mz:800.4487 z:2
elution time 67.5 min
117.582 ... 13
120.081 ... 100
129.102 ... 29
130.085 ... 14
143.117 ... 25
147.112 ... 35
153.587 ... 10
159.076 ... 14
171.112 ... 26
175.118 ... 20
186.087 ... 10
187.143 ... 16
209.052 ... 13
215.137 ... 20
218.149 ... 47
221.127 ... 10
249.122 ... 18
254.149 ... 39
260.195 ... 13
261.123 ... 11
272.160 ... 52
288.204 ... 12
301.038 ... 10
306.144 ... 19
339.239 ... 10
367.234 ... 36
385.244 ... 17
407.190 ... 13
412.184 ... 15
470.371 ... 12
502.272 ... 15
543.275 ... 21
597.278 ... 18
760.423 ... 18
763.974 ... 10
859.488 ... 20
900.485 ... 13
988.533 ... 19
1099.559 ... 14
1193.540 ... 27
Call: AVTLVQEVAKDIDAK (99%)
Modifications: none
Formula: C70H122N18O24
Theoretical neutral mass: 1598.8879 Da
Mass error: -3.2 ppm
Share of listed intensity explained: 52%
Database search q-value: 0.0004
Organism: Nitrospira moscoviensis
Interpreted peaks:
117.582 ... 13 ?
120.081 ... 100 ?
129.102 ... 29 y1-H2O
130.085 ... 14 y1-NH3
143.117 ... 25 a2
147.112 ... 35 y1
153.587 ... 10 ?
159.076 ... 14 ?
171.112 ... 26 b2
175.118 ... 20 ?
186.087 ... 10 ?
187.143 ... 16 internal TL-CO
209.052 ... 13 ?
215.137 ... 20 internal TL
218.149 ... 47 y2
221.127 ... 10 ?
249.122 ... 18 ?
254.149 ... 39 b3-H2O
260.195 ... 13 ?
261.123 ... 11 ?
272.160 ... 52 b3
288.204 ... 12 ?
301.038 ... 10 ?
306.144 ... 19 ?
339.239 ... 10 ?
367.234 ... 36 b4-H2O
385.244 ... 17 b4
407.190 ... 13 ?
412.184 ... 15 ?
470.371 ... 12 ?
502.272 ... 15 ?
543.275 ... 21 y5-H2O
597.278 ... 18 ?
760.423 ... 18 y7
763.974 ... 10 ?
859.488 ... 20 y8
900.485 ... 13 ?
988.533 ... 19 y9
1099.559 ... 14 y10-NH3
1193.540 ... 27 ?

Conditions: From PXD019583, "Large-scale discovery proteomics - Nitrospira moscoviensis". Sample from Nitrospira moscoviensis. The sample: run type: fraction series; strain: M-1; genome: NZ_CP011801.1; material: cells; medium: NOB mineral salts medium with nitrite; setting: membrane bioreactor, steady state; extract: soluble protein fraction, high pH reversed-phase fractionated; fraction: high pH fraction 3. Enzyme: trypsin. Instrument | Q Exactive.